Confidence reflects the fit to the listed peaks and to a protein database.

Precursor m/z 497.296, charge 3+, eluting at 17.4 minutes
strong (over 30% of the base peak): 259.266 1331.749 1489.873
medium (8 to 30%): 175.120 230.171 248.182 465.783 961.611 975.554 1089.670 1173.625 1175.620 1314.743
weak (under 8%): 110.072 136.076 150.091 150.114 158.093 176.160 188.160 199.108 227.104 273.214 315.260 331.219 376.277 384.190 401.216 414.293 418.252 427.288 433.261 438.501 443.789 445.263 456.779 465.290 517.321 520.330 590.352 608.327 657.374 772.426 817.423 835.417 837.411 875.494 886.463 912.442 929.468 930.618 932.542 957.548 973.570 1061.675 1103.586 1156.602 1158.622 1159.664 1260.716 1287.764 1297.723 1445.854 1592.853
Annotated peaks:
175.120 y1 +R
401.216 y3 +PE
973.570 y6 +SK[TMT6plex]Q
1159.664 y8 +SV
331.219 b1 +[TMT6plex]-T
418.252 b2 +S
517.321 b3 +V
961.611 b5 +SK[TMT6plex]
1089.670 b6 +Q
158.093 y1-NH3
384.190 y3-NH3
1061.675 a6
1489.873 precursor
230.171 whole tag
Possible sequences:
#1 [TMT6plex]-TSVSK[TMT6plex]QPER [probable]
Modifications: a TMT 6/10/11-plex tag on the N-terminus and a TMT 6/10/11-plex tag on K5; Theoretical neutral mass: 1488.8666 Da; Explained intensity: 39%; Bond coverage: 6 of 8; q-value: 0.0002; Organism: Bacillus subtilis; Observed mass: 1488.866 Da

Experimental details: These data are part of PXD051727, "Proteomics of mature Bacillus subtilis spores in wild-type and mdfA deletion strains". This one is from Bacillus subtilis PY79. Recorded for this sample: strain: PY79; material: mature spores; extract: high pH reversed-phase peptide fraction; fraction: 4. Digestion enzyme: trypsin. Mass spectrometer used: Orbitrap Fusion.